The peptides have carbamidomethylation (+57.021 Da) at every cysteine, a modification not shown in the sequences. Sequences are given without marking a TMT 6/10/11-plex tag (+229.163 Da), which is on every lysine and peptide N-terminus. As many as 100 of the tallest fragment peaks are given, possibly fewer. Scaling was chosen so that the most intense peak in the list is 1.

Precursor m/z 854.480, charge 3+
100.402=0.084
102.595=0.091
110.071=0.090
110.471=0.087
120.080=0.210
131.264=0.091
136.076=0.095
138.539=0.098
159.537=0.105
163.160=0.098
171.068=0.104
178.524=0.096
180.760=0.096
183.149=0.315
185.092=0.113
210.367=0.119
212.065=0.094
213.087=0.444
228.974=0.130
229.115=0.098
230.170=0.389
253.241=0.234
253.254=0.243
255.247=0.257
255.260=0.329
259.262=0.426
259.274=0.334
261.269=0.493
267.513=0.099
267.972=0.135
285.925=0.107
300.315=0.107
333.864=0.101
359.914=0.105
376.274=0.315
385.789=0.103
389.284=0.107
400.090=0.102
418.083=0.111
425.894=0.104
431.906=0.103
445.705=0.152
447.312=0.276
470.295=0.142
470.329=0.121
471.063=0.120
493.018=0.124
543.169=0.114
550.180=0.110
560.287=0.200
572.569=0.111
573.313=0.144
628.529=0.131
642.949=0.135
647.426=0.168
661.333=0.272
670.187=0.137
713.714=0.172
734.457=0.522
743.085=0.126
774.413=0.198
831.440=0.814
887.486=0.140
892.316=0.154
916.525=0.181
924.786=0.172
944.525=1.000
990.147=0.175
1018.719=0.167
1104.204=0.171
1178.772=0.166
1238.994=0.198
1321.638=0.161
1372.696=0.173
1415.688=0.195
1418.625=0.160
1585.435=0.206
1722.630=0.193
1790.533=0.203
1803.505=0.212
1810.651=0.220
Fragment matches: 376.274 = y1 +K; 447.312 = y2 +A; 647.426 = y4 +SI; 734.457 = y5 +S; 560.287 = b3 +ESN; 661.333 = b4 +T; 774.413 = b5 +L; 831.440 = b6 +G; 944.525 = b7 +L; 916.525 = a7; 120.080 = immonium F; 230.170 = whole tag
Top candidate: ESNTLGLPDFPISNISSIAK, 0.90
Elemental formula: C109[13C]8H191N25[15N]2O36
Calculated mass: 2560.4154 Da
Backbone bonds with an ion: 9 of 19
Protein: von Willebrand factor A domain-containing protein 8 (MGAL_10B043126, A0A8B6DXY2)
Location: 295-314
Neutral mass: 2560.418 Da

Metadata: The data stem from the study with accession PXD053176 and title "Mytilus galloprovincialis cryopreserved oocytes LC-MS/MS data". Derived from Mytilus galloprovincialis. Sample details: material: oocytes; multiplexed conditions: seawater control, DMSO 1.5 M, ethylene glycol 1.5 M, each cryoprotectant with flash freezing or monitored slow freezing; fraction: 6. Digestion of the proteins employed trypsin. The data come from LTQ Orbitrap Elite.